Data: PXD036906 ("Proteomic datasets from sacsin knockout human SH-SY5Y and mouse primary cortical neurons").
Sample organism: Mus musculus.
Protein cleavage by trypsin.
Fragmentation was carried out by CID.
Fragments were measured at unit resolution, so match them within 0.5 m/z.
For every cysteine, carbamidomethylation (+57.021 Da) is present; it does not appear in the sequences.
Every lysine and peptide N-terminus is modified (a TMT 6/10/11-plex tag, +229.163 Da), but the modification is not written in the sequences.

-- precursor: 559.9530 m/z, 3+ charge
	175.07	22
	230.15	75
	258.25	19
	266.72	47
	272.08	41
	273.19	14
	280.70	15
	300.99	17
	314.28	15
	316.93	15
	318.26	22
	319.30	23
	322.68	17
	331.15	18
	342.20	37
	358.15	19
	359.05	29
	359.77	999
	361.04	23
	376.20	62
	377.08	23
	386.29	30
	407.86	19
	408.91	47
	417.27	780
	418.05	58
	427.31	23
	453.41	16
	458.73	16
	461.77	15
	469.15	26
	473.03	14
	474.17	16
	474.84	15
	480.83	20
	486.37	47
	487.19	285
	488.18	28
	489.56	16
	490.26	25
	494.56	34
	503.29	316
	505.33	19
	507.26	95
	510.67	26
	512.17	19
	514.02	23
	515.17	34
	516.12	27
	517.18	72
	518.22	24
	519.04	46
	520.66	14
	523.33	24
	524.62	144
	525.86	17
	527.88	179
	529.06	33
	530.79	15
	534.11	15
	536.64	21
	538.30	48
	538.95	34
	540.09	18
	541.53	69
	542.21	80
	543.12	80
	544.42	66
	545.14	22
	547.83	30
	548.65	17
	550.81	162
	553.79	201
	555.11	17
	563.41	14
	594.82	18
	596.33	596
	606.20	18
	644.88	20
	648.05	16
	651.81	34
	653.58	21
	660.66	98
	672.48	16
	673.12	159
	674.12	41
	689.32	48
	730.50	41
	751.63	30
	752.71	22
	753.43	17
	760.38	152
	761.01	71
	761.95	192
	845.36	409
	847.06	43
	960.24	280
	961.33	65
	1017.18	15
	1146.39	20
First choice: AADGEGDDGERK
Confidence: 99%
Mods: only the fixed ones
Formula: C62[13C]8H114N18[15N]2O27
Monoisotopic mass: 1676.8371 Da
Explained intensity: 59%
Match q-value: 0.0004
Source protein: Voltage-dependent P/Q-type calcium channel subunit alpha-1A (Cacna1a, P97445)
Protein's organism: Mus musculus
Annotation:
* 359.77 = y4²⁺
* 417.27 = y5²⁺
* 596.33 = y9²⁺
* 845.36 = b7
* 503.29 = y7²⁺
* 487.19 = b3
* 960.24 = b8
* 553.79 = prec-H2O³⁺
* 673.12 = b5
* 544.42 = b4
* 961.33 = b8 isotope
* 376.20 = y1
* 689.32 = y11²⁺
* 674.12 = b5 isotope
* 651.81 = b11²⁺
* 488.18 = b3 isotope
* 469.15 = b3-H2O
* 377.08 = y1 isotope
* 480.83 = b8²⁺
* 1146.39 = b10